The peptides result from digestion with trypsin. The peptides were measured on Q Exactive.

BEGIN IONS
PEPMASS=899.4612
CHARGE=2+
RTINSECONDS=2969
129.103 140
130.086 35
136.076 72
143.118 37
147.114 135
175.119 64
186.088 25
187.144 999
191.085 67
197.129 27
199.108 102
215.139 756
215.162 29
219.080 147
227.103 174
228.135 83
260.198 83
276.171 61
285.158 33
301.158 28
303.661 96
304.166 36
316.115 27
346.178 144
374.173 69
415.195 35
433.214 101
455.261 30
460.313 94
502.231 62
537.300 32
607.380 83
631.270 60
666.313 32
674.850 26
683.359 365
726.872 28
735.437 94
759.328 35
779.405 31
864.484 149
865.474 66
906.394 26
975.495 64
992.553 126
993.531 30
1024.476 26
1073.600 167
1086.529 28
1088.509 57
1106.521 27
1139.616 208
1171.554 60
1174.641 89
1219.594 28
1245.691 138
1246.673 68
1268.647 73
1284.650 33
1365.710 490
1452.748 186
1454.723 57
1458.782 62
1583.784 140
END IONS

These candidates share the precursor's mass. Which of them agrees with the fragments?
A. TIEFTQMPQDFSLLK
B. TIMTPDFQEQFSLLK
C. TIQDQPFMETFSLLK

Answer: B, TIMTPDFQEQFSLLK. b and y ions matched: 7 for A, 13 for B and 6 for C.

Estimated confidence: very high
Fragment ions:
147.114,y1
260.198,y2
460.313,y4
607.380,y5
735.437,y6
864.484,y7
992.553,y8
1139.616,y9
1452.748,y12
726.872,y12^2
1583.784,y13
215.139,b2
346.178,b3
129.103,y1-H2O
130.086,y1-NH3
197.129,b2-H2O
187.144,a2
199.108,TP internal